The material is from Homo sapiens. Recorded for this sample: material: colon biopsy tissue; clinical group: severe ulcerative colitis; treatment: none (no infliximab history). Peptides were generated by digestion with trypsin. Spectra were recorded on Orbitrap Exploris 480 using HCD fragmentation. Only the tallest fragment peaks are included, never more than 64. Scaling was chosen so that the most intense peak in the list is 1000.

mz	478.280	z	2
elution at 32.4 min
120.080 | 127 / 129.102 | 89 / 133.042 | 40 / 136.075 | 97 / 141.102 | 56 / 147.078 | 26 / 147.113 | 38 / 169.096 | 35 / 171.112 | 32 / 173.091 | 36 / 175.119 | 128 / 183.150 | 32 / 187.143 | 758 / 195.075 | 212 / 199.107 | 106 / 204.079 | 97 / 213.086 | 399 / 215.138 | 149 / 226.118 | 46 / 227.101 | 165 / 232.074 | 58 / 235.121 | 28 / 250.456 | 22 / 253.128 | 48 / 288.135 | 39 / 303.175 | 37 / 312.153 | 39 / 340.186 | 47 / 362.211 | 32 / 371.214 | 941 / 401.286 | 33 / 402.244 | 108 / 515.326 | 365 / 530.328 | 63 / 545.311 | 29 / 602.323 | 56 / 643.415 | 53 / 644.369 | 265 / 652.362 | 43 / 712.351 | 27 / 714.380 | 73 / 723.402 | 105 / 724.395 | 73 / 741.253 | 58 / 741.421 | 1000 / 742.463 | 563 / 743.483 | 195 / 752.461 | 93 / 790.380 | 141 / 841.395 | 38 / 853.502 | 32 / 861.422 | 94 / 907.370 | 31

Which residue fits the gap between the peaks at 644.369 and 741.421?
They sit 97.052 apart, and that matches proline (P) (residue mass 97.053).

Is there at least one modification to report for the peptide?
Negative.

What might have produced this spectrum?
TLPELVQR, probability 99%

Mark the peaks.
175.12  y1
187.14  a2
199.11  int. PE-CO
215.14  b2
227.10  int. PE
303.18  y2
340.19  int. LPE
362.21  y6-H2O^2
371.21  y6^2
402.24  y3
515.33  y4
644.37  y5
724.40  y6-NH3
741.42  y6

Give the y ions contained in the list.
y1, y2, y3, y4, y5 and y6.